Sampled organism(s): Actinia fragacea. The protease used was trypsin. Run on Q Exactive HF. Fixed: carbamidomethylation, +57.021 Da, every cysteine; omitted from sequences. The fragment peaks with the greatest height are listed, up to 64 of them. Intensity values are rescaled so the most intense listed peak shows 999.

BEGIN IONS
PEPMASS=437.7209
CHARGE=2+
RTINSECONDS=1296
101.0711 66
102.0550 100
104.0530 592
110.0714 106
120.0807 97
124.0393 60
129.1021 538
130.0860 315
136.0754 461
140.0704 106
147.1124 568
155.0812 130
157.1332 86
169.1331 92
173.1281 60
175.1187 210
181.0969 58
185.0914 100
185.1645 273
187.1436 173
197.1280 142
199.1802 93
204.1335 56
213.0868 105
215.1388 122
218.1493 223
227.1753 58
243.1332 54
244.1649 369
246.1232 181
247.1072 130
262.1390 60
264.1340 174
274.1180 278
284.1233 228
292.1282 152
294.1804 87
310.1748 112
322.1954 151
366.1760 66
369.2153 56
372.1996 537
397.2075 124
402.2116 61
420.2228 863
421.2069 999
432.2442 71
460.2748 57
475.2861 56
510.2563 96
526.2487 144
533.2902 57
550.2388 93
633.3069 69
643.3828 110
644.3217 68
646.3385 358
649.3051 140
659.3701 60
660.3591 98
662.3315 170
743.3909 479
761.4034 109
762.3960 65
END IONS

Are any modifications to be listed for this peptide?
No, nothing to report.

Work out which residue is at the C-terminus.
Lysine (K)

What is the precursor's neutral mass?
In daltons, 873.427, from (m/z − 1.00728) × 2.

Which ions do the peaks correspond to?
m/z 102.0550: imm E
m/z 104.0530: imm M
m/z 129.1021: y1-H2O
m/z 130.0860: y1-NH3
m/z 147.1124: y1
m/z 218.1493: y2
m/z 284.1233: internal PGE
m/z 372.1996: y7++
m/z 397.2075: internal PGEL
m/z 460.2748: y4
m/z 526.2487: internal PGELE
m/z 646.3385: y6
m/z 743.3909: y7

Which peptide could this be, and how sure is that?
MPGELEAK
Certainty: very likely, 95%

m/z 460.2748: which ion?
That's y4 at m/z 460.2748, in other words the last 4 residues (LEAK), charge 1+.